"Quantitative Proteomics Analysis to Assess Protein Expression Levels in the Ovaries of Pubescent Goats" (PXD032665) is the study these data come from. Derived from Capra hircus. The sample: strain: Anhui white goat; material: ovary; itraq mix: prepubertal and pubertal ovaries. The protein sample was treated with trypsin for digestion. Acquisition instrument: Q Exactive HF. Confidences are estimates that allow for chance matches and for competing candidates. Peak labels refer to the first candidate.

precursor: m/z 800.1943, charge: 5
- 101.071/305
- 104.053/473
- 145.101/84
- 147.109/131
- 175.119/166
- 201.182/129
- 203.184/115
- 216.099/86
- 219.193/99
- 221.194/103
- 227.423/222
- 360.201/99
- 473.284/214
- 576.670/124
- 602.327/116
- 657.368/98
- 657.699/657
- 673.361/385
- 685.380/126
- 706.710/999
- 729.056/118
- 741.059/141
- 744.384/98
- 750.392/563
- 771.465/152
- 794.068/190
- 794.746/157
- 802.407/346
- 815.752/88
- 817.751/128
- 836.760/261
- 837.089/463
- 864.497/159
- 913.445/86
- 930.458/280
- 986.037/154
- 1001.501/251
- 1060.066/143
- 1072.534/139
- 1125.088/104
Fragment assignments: {"y1 +R": 175.119, "y3 +NA": 360.201, "y4 +I": 473.284, "y5 +E": 602.327, "y6 +A": 673.361, "y7 +E": 802.407, "y8 +Q": 930.458, "y9 +A": 1001.501, "y10 +A": 1072.534, "b5++": 771.465, "b7++ +AD": 864.497, "b7+++": 576.670, "b9++ +QD": 986.037, "b9+++": 657.699, "b11++ +MM[+15.9949]": 1125.088, "b11+++": 750.392, "b12+++ +M": 794.068, "b13+++ +A": 817.751, "b14+++ +G": 836.760, "y8-NH3": 913.445, "internal SQ": 216.099, "imm. Q": 101.071, "imm. M": 104.053, "b14+++ M+1": 837.089}
Call: [+304.2054]-K[+304.2054]K[+304.2054]QEDADQDMM[+15.9949]MAGMASQAAQEAEINAR 0.45 or [+304.2054]-K[+304.2054]K[+304.2054]QEDADQDM[+15.9949]MMAGMASQAAQEAEINAR 0.35 or [+304.2054]-K[+304.2054]K[+304.2054]QEDADQDMMMAGM[+15.9949]ASQAAQEAEINAR 0.10 or [+304.2054]-K[+304.2054]K[+304.2054]QEDADQDMMM[+15.9949]AGMASQAAQEAEINAR 0.05